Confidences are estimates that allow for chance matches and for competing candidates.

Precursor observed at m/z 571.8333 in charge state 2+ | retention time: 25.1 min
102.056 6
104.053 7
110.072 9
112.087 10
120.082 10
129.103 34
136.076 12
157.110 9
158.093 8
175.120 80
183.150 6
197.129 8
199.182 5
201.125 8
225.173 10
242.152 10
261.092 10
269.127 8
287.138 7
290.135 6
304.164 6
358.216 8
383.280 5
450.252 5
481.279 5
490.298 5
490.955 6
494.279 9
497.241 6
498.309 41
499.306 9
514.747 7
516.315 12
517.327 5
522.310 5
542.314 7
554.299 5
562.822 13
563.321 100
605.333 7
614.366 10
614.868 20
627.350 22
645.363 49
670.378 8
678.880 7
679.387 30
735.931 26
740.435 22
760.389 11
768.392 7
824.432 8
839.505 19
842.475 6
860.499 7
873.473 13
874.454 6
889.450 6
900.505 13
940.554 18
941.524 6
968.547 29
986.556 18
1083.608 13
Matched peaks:
mz,ion
175.120,y1
304.164,y2
516.315,y4
645.363,y5
760.389,y6
873.473,y7
986.556,y8
383.280,b3
498.309,b4
627.350,b5
740.435,b6
839.505,b7
968.547,b8
157.110,y1-H2O
158.093,y1-NH3
287.138,y2-NH3
481.279,b4-NH3
940.554,a8
563.321,parent-NH3++
102.056,imm(E)
112.087,imm(R-NH3)
Candidate peptides:
- RLLDEIVER [99%]
Monoisotopic mass: 1141.6455 Da | Precursor mass error: +5.7 ppm | Protein match: Phosphate ABC transporter ATP-binding protein, PhoT family (SAMN02745219_00662, A0A1M6CFW5) | Residues: 120-128

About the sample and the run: The sample is from Desulfofundulus sp. TPOSR. Sample details: strain: TPOSR (DSM 110707); genome: GCF_011393055.1; material: cells; treatment: lactate (20 mM) as electron donor; time: mid-exponential phase. The sample was digested using trypsin. Instrument = Orbitrap Exploris 480; fragmentation = HCD.